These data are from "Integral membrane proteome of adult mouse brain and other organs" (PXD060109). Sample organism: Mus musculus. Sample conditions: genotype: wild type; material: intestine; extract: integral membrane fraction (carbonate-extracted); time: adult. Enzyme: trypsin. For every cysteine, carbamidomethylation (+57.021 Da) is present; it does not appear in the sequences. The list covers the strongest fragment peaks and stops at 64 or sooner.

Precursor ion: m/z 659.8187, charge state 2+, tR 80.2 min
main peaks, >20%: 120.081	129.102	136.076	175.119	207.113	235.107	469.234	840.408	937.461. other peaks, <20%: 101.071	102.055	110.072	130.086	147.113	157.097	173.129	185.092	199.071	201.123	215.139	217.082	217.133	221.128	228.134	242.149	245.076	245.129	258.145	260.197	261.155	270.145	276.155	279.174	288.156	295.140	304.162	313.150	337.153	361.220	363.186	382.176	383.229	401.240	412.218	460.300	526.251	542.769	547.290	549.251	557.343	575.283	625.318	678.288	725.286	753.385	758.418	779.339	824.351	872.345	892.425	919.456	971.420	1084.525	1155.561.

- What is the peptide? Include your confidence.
  YAFPSQVYSEK, 0.99

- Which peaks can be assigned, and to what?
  {"147.113": "y1", "276.155": "y2", "363.186": "y3", "526.251": "y4", "625.318": "y5", "840.408": "y7", "937.461": "y8", "469.234": "y8^2", "1084.525": "y9", "542.769": "y9^2", "1155.561": "y10", "235.107": "b2", "382.176": "b3", "129.102": "y1-H2O", "130.086": "y1-NH3", "258.145": "y2-H2O", "919.456": "y8-H2O", "207.113": "a2", "157.097": "internal-PS-CO", "185.092": "internal-PS", "199.071": "internal-SE-H2O", "217.082": "internal-SE", "217.133": "internal-FP-CO", "228.134": "internal-QV", "245.129": "internal-FP", "295.140": "internal-PSQ-H2O", "313.150": "internal-PSQ", "412.218": "internal-PSQV", "575.283": "internal-PSQVY", "101.071": "immonium Q", "102.055": "immonium E", "120.081": "immonium F", "136.076": "immonium Y"}

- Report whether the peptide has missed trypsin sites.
  The peptide contains none.

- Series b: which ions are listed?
  b2 and b3.

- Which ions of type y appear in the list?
  y1, y2, y3, y4, y5, y7, y8, y9 and y10.

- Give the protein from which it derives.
  Transmembrane protein 184A (Tmem184a, Q3UFJ6), residues 325 to 335.